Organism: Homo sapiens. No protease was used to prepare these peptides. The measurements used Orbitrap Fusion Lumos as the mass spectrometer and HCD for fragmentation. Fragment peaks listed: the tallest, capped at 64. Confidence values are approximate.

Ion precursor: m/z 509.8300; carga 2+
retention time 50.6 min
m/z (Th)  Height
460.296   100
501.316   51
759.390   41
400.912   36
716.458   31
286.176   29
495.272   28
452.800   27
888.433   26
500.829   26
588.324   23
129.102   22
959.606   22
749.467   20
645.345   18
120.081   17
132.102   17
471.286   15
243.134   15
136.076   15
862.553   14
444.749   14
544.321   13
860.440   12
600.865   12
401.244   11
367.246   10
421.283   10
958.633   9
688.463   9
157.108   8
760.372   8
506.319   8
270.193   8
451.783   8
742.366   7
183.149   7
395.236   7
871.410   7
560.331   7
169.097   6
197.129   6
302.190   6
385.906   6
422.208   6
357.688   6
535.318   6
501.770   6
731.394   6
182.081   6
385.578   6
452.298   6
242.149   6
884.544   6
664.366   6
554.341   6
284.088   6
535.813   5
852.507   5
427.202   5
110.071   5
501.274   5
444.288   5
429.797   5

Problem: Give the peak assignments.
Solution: y3 286.176 | y7 749.467 | y8 862.553 | b2 270.193 | b3 367.246 | b4-17 506.319 | b5-17^2 302.190 | b6-17 716.458 | b8-17 884.544 | precursor-18^2 500.829 | precursor-17^2 501.316

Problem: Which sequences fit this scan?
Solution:
* RLPRPLPAV | 99%

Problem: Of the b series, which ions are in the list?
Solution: b2 and b3.

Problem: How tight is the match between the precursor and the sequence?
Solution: The calculated m/z comes out at 509.8296, for an error of +0.7 ppm.

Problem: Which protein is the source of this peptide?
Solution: Alpha-N-acetylglucosaminidase (NAGLU, P54802), residues 109 to 117.

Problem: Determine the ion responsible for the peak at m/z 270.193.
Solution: The signal at m/z 270.193 is annotated b2: the first 2 residues (RL), charge 1+.